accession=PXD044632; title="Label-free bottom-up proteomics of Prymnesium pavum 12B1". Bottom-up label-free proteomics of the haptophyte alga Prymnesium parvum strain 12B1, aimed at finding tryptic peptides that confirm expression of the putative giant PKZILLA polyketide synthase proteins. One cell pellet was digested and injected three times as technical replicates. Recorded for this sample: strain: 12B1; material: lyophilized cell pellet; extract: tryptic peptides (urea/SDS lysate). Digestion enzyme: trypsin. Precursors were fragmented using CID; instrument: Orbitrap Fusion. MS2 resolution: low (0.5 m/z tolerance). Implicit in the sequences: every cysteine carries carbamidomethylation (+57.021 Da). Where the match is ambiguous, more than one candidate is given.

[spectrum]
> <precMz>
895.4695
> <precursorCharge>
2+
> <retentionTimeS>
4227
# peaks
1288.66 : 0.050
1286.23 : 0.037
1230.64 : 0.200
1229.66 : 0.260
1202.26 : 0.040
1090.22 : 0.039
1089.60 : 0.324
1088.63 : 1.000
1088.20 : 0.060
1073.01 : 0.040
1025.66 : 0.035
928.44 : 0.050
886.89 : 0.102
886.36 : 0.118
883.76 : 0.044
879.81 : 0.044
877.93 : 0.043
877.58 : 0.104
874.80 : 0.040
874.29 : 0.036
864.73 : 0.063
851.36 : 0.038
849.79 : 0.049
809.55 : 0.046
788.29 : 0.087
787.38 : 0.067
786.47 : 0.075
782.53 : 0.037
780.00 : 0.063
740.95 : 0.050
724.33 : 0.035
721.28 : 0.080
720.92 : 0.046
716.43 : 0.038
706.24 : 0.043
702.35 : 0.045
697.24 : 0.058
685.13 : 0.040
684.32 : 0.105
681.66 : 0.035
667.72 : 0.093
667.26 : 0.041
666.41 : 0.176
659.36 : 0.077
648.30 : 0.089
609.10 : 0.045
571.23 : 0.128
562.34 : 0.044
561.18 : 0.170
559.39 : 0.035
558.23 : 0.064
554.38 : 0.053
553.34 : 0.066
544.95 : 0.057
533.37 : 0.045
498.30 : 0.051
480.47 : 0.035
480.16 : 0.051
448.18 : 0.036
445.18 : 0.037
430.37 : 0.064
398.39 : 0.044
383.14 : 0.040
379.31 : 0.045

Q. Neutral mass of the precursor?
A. The neutral mass is 1788.924 Da, from (m/z − 1.00728) × 2.

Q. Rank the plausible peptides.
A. TLTWSIPSTSGTKPSAR [confident]

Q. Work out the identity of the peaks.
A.
y11 1088.63
y11 M+1 1089.60
a5 561.18
b5-H2O 571.23
b6-H2O 684.32
y15^2 788.29
y6 659.36
y8-NH3 786.47
y4 430.37
y5 558.23
y13 1288.66
b6 702.35
b6-H2O M+1 685.13
y7 716.43

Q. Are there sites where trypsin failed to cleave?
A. Missed sites: 0.

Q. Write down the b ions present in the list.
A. b6.

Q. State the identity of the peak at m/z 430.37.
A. The ion y4 gives the peak at m/z 430.37; it corresponds to the last 4 residues (PSAR), charge 1+.